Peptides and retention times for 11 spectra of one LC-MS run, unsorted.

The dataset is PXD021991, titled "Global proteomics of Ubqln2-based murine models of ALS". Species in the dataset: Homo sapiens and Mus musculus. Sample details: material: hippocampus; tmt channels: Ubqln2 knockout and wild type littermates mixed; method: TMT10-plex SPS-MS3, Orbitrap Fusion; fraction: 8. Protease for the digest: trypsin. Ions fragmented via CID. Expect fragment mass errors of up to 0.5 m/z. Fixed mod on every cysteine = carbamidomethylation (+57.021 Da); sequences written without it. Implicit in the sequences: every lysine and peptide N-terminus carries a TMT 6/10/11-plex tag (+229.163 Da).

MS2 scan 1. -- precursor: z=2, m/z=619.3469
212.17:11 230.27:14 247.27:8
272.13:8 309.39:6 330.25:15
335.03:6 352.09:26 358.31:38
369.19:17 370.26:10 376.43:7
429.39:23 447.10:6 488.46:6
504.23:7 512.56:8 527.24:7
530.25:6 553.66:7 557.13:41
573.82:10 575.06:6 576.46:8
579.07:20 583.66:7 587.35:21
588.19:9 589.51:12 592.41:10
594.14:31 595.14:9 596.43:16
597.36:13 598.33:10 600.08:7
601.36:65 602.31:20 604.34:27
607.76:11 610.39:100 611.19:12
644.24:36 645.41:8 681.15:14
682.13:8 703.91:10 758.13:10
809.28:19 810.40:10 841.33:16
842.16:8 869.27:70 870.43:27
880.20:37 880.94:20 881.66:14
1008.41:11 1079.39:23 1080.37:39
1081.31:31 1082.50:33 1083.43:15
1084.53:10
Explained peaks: {"272.13": "y2 +PR", "369.19": "y3 +P", "594.14": "y5 +PQ", "681.15": "y6 +S", "809.28": "y7 +Q", "880.20": "y8 +A", "358.31": "b1 +Q", "429.39": "b2 +A", "557.13": "b3 +Q", "644.24": "b4 +S", "869.27": "b6 +PQ", "352.09": "y3-17", "330.25": "a1", "610.39": "parent-18^2", "595.14": "y5 isotope", "645.41": "b4 isotope", "682.13": "y6 isotope", "810.40": "y7 isotope", "870.43": "b6 isotope"}
Top candidate: QAQSPQPPR
ID confidence: secure, 99%
Retention time: 13.2 min

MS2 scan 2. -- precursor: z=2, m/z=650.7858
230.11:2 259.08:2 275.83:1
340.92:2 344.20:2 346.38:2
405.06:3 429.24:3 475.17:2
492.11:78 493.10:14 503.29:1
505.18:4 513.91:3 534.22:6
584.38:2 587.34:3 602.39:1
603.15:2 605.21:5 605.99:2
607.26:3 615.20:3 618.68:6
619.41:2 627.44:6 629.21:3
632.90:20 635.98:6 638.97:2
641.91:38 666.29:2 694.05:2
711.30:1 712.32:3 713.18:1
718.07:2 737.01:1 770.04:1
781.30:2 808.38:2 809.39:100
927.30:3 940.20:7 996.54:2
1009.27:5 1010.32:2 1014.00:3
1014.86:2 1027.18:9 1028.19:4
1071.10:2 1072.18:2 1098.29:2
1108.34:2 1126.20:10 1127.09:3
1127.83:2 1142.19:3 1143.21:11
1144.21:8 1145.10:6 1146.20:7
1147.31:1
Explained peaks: {"492.11": "y4", "607.26": "y5 +D", "927.30": "y7 +CC", "534.22": "b3 +GSC", "809.39": "b5 +CD", "940.20": "b6 +M", "1027.18": "b7 +S", "1126.20": "b8 +V", "1009.27": "b7-18", "1108.34": "b8-18", "641.91": "parent-18^2", "493.10": "y4 isotope", "1010.32": "b7-18 isotope", "1028.19": "b7 isotope", "1127.09": "b8 isotope"}
Top candidate: GSCCDMSVR
ID confidence: secure, 99%
Retention time: 17.9 min

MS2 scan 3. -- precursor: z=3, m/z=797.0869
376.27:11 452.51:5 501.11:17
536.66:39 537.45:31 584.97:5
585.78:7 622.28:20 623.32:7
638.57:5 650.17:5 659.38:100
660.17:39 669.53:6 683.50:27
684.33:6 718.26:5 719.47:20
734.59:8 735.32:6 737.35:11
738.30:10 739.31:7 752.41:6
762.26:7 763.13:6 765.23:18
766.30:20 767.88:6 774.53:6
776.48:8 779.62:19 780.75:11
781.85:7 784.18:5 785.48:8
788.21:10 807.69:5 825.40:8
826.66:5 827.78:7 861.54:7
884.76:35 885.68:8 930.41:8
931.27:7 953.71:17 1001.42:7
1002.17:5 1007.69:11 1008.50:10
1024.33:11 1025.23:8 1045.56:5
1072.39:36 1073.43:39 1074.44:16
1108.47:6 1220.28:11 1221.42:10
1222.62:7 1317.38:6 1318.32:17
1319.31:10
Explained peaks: {"376.27": "y1 +K", "622.28": "y3 +MD", "737.35": "y4 +D", "1024.33": "y7 +ASE", "659.38": "y10^2 +PPV", "930.41": "b6", "1001.42": "b7 +A", "501.11": "b7^2", "1072.39": "b8 +A", "536.66": "b8^2", "683.50": "b11^2 +PPV", "884.76": "b15^2", "1007.69": "b17^2 +MD", "623.32": "y3 isotope", "1025.23": "y7 isotope"}
Top candidate: RQSESIAAPPVASEDMDK
ID confidence: secure, 99%
Retention time: 81.3 min

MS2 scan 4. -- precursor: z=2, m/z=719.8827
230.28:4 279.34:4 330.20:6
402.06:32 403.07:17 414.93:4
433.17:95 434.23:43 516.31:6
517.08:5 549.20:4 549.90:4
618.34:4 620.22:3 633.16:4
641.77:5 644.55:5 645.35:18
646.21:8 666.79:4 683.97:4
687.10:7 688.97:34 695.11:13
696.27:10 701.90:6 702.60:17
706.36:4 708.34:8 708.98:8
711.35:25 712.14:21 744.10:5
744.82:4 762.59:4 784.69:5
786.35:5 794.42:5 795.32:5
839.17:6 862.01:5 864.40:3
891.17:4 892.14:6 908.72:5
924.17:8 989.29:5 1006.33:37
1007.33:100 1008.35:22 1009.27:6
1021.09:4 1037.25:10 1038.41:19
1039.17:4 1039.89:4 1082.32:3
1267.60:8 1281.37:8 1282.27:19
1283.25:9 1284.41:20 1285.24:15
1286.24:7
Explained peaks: {"433.17": "y2 +GK", "695.11": "y4 +FD", "794.42": "y5 +V", "1037.25": "y7 +NE", "402.06": "b2 +GD", "516.31": "b3 +N", "645.35": "b4 +E", "744.10": "b5 +V", "891.17": "b6 +F", "1006.33": "b7 +D", "989.29": "b7-17", "646.21": "b4 isotope"}
Top candidate: GDNEVFDGK
ID confidence: secure, 99%
Retention time: 58.3 min

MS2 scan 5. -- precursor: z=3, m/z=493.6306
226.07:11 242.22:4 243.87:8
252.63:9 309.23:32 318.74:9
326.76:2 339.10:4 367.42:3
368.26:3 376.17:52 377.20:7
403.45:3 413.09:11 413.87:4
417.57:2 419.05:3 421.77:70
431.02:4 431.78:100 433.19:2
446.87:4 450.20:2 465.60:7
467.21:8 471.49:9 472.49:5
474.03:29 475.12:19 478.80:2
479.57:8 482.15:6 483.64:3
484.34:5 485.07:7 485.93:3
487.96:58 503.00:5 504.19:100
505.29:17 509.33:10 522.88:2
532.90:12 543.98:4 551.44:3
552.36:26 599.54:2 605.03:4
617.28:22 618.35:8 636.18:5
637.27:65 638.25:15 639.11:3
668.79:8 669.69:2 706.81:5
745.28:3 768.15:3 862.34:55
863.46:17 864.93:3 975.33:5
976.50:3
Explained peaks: {"376.17": "y1 +K", "504.19": "y2 +Q", "252.63": "y2^2", "617.28": "y3 +I", "309.23": "y3^2", "745.28": "y4 +Q", "421.77": "y5^2 +P", "637.27": "b3 +FPY", "862.34": "b5 +PQ", "431.78": "b5^2", "552.36": "b7^2 +IQ", "505.29": "y2 isotope", "618.35": "y3 isotope", "638.25": "b3 isotope", "863.46": "b5 isotope"}
Top candidate: FPYPQIQK
ID confidence: secure, 99%
Retention time: 120.1 min

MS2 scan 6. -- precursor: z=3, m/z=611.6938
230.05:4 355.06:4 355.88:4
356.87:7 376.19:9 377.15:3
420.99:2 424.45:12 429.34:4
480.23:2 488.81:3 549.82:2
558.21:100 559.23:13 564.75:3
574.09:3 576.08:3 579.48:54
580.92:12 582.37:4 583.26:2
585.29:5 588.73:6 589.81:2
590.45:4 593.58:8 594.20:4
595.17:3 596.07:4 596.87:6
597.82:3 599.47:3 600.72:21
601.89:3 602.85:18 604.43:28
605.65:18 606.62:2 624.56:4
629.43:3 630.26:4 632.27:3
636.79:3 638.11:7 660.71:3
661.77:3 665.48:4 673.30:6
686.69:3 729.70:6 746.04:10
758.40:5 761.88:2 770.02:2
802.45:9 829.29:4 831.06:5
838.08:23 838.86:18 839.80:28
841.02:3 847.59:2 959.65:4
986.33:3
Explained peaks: {"376.19": "y1 +K", "847.59": "y3 +NK", "424.45": "y3^2", "580.92": "y6^2 +PSE", "746.04": "y9^2 +SEN", "673.30": "b4", "986.33": "b7 +PSE", "377.15": "y1 isotope"}
Top candidate: LSENPSENKK
ID confidence: secure, 98%
Retention time: 45.9 min

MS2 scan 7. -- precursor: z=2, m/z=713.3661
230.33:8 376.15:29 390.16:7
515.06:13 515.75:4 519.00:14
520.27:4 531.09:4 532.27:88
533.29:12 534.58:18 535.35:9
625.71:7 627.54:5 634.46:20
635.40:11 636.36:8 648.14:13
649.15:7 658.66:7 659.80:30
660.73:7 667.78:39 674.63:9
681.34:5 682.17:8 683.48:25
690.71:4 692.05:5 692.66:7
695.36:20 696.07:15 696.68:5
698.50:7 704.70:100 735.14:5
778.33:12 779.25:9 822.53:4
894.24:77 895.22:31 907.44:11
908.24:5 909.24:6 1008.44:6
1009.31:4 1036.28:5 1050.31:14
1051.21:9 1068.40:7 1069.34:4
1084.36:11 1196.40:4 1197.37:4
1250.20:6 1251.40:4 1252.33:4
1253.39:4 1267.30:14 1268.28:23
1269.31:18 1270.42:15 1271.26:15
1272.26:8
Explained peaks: {"376.15": "y1 +K", "532.27": "y2 +R", "778.33": "y4 +MD", "907.44": "y5 +E", "1036.28": "y6 +E", "390.16": "b1 +C", "648.14": "b3 +EE", "779.25": "b4 +M", "894.24": "b5 +D", "1050.31": "b6 +R", "519.00": "b2 or y6^2", "533.29": "y2 isotope", "649.15": "b3 isotope", "895.22": "b5 isotope", "1051.21": "b6 isotope"}
Top candidate: CEEMDRK
ID confidence: secure, 98%
Retention time: 19.0 min

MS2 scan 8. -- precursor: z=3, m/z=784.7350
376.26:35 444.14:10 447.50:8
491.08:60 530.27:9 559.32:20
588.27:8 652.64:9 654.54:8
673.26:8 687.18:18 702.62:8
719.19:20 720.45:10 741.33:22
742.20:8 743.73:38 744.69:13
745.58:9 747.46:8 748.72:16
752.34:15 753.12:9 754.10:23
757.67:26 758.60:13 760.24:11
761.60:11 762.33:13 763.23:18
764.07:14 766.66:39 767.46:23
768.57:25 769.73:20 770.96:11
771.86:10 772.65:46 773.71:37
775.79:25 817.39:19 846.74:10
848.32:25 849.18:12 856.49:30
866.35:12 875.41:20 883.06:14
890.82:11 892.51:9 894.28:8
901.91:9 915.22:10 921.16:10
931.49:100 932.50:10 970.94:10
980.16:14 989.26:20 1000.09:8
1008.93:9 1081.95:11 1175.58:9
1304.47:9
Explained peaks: {"376.26": "y1 +K", "491.08": "y2 +D", "848.32": "y5 +EDL", "748.72": "y11^2", "444.14": "b2 +TL", "559.32": "b3 +D", "856.49": "b6 +PSI", "1175.58": "b9 +DGM(ox)", "588.27": "b9^2", "1304.47": "b10 +E", "817.39": "b13^2 +SLE", "931.49": "b15^2 +DL", "989.26": "b16^2 +D", "702.62": "y4-17", "980.16": "b16-18^2", "743.73": "b12-18^2 or b5"}
Top candidate: TLDPSIDGM(ox)ESLEDLDK
ID confidence: secure, 99%
Retention time: 135.7 min

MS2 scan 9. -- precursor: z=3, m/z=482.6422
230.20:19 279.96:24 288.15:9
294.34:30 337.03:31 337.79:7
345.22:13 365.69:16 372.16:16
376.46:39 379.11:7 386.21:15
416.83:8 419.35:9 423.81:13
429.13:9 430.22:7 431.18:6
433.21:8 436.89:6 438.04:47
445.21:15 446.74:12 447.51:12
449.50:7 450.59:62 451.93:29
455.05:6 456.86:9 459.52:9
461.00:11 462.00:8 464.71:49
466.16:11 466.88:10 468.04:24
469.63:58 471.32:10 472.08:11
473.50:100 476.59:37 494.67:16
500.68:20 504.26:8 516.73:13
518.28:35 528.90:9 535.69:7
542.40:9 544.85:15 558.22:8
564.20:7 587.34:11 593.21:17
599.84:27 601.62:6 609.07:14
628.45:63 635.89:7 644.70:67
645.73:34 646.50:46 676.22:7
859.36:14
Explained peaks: {"376.46": "y1 +K", "473.50": "y2 +P", "859.36": "y6", "587.34": "b1 +K", "294.34": "b1^2", "386.21": "b3^2 +PS", "451.93": "b4^2 +M", "535.69": "b6^2 +AP", "476.59": "parent-18^3"}
Top candidate: KPSMAPK
ID confidence: probable, 90%
Retention time: 48.9 min

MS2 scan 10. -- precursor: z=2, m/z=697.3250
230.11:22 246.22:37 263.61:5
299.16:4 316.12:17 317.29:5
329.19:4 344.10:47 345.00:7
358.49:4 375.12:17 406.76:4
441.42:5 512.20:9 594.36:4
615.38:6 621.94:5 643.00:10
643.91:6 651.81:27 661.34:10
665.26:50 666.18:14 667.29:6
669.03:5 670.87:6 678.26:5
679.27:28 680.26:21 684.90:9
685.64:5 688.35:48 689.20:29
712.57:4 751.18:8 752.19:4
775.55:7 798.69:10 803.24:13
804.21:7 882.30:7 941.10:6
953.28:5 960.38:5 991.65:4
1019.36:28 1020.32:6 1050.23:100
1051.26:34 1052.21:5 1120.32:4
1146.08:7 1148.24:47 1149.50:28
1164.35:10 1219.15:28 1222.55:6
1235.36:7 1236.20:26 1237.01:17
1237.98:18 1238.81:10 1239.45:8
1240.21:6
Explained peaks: {"246.22": "y2 +AR", "375.12": "y3 +E", "751.18": "y6 +CSE", "882.30": "y7 +M", "953.28": "y8 +A", "1050.23": "y9 +P", "344.10": "b1 +N", "512.20": "b3 +PA", "643.00": "b4 +M", "803.24": "b5 +C", "1019.36": "b7 +SE", "1148.24": "b8 +E", "316.12": "a1", "615.38": "a4", "1120.32": "a8", "688.35": "parent-18^2", "752.19": "y6 isotope", "804.21": "b5 isotope", "1020.32": "b7 isotope", "1051.26": "y9 isotope"}
Top candidate: NPAMCSEEAR
ID confidence: secure, 99%
Retention time: 18.0 min

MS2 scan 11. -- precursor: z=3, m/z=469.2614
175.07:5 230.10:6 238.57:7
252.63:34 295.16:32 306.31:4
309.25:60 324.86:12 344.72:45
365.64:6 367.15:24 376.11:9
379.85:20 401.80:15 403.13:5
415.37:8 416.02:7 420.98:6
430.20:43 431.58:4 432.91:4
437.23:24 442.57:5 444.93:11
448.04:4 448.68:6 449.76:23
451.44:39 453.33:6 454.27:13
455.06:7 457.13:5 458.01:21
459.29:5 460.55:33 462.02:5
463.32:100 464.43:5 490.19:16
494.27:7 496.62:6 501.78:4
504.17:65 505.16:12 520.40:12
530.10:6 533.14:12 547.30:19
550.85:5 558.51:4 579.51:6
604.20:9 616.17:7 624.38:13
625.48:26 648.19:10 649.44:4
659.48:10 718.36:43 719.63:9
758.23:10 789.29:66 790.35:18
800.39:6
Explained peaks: {"175.07": "y1 +R", "533.14": "y4 +NLM", "604.20": "y5 +A", "718.36": "y6 +N", "789.29": "y7 +A", "451.44": "y8^2 +I", "520.40": "y9^2 +H", "367.15": "b1 +H", "504.17": "b2 +H", "252.63": "b2^2", "309.25": "b3^2 +I", "344.72": "b4^2 +A", "401.80": "b5^2 +N", "437.23": "b6^2 +A", "494.27": "b7^2 +N", "550.85": "b8^2 +L", "463.32": "parent-18^3", "505.16": "b2 isotope", "790.35": "y7 isotope"}
Top candidate: HHIANANLMR
ID confidence: secure, 99%
Retention time: 21.9 min